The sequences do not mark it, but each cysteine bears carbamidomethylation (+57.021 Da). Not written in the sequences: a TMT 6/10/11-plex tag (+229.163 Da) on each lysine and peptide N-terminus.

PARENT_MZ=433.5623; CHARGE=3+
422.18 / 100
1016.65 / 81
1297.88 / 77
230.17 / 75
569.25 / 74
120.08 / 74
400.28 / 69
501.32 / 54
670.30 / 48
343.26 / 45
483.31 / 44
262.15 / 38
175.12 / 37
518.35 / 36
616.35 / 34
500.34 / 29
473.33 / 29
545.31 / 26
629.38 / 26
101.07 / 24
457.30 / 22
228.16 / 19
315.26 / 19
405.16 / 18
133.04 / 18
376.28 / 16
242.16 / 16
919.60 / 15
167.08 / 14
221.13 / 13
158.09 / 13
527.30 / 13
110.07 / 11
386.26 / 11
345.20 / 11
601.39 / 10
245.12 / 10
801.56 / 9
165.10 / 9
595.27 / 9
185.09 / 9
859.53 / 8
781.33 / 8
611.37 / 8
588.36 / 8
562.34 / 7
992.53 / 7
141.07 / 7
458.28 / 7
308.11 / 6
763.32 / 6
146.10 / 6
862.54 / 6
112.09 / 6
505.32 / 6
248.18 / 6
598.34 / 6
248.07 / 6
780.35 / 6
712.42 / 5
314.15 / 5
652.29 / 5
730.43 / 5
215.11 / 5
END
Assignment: LGTQTFCSR
Chance of being right: 0.99
Runners-up: none
Formula: C52[13C]4H92N15[15N]O17S
Calculated mass: 1297.6652 Da
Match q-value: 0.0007
Protein match: Extended synaptotagmin-1 (ESYT1, Q9BSJ8)
Residues: 364-372
Species: Homo sapiens
Order taken from the database: none
Ions assigned:
101.07	imm(Q)
112.09	imm(R-NH3)
120.08	imm(F)
133.04	imm(C(cam))
158.09	y1-NH3
175.12	y1
230.17	intact tag
245.12	y2-NH3
248.07	int CS
262.15	y2
308.11	int FC
315.26	a1
343.26	b1
400.28	b2
405.16	y3-NH3
422.18	y3
473.33	a3
483.31	b3-H2O
501.32	b3
569.25	y4
601.39	a4
611.37	b4-H2O
629.38	b4
652.29	y5-H2O
670.30	y5
712.42	b5-H2O
730.43	b5
780.35	y6-H2O
781.33	y6-NH3

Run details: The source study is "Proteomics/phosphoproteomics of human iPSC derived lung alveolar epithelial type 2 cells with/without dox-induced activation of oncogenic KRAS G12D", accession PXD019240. Taxon: Homo sapiens. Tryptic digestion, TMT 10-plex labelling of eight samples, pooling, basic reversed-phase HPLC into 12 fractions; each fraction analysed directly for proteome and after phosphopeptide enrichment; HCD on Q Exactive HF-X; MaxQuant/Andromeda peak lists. The digestion used trypsin. Instrument: Q Exactive HF-X. The peak lists were processed by MaxQuant, which moves fragments of known charge to their 1+ m/z.